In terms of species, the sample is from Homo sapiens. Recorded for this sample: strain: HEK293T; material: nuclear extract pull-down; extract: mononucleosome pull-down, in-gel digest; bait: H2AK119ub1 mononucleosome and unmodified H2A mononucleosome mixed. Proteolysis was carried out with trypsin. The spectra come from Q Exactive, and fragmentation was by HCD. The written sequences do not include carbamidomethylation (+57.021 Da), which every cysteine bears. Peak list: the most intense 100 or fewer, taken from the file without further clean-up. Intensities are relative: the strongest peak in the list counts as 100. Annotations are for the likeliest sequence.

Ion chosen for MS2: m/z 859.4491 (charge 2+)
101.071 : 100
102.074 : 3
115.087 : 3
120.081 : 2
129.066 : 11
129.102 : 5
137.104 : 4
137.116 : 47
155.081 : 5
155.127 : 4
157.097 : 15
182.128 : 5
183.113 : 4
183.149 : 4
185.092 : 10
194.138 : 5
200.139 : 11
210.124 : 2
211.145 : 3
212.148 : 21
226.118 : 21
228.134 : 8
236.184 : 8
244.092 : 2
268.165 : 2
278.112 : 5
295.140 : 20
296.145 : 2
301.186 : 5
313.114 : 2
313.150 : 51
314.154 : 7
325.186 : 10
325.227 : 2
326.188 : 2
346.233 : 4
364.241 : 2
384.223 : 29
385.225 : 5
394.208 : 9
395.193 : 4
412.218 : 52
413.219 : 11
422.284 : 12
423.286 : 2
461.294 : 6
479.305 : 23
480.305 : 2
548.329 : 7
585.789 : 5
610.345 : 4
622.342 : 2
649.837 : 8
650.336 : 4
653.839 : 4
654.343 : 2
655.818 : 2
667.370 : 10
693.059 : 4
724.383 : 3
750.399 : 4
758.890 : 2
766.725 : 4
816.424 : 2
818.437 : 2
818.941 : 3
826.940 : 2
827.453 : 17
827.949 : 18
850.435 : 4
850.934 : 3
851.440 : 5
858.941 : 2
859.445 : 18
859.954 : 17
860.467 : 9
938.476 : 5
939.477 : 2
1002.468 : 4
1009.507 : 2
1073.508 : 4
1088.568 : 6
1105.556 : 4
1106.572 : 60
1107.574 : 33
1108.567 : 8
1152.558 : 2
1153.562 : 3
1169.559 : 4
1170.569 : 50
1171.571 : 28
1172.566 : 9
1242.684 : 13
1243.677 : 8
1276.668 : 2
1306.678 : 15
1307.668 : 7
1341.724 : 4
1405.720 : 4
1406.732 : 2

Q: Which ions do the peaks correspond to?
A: y1 +K[Label:13C(6)15N(2)] (155.127); y2 +G (212.148); y4 +PL (422.284); y5 +G (479.305); y6 +M (610.345); y7 +G (667.370); y11 (1073.508); y12 +P (1170.569); y12^2+ (585.789); y13 +K[Label:13C(6)15N(2)] (1306.678); y13^2+ (653.839); b2 +SP (185.092); b3 +Q (313.150); b4 +V (412.218); b5 +K[Label:13C(6)15N(2)] (548.329); y1-H2O (137.116); y2-H2O (194.138); y8-CH4SO (750.399); y10-CH4SO (938.476); y12-CH4SO (1106.572); y12-H2O (1152.558); y13-CH4SO (1242.684); y15-NH3^2+ (758.890); b3-H2O (295.140); b4-H2O (394.208); b4-NH3 (395.193); a2 (157.097); a4 (384.223); precursor-CH4SO^2+ (827.453); precursor-H2O^2+ (850.435); precursor^2+ (859.445); GP internal (155.081); PL-CO internal (183.149); QV-CO internal (200.139); PL internal (211.145); PQ internal (226.118); QV internal (228.134); VK[Label:13C(6)15N(2)] internal (236.184); GPL internal (268.165); PQV internal (325.186); QVK[Label:13C(6)15N(2)] internal (364.241); PQVK[Label:13C(6)15N(2)] internal (461.294); imm(Q) (101.071); imm(Q) isotope (102.074); b3-H2O isotope (296.145); b3 isotope (314.154); PQV internal isotope (326.188); a4 isotope (385.225); b4 isotope (413.219); y4 isotope (423.286); y5 isotope (480.305); y13^2+ isotope (654.343); precursor-CH4SO^2+ isotope (827.949); precursor-H2O^2+ isotope (850.934); precursor-H2O^2+ 2nd isotope (851.440); precursor^2+ isotope (859.954); y10-CH4SO isotope (939.477); y12-CH4SO isotope (1107.574); y12 isotope (1171.571); y12 2nd isotope (1172.566); y13-CH4SO isotope (1243.677)

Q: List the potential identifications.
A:
1) SPQVK[Label:13C(6)15N(2)]PASTM[Oxidation]GMGPLGK[Label:13C(6)15N(2)] | firm

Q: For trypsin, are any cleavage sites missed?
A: Missed cleavages: none.

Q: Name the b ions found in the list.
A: b2, b3, b4 and b5.

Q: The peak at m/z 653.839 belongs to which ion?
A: Ion y13^2+ is the peak at m/z 653.839: the last 13 residues (KPASTMGMGPLGK), charge 2+.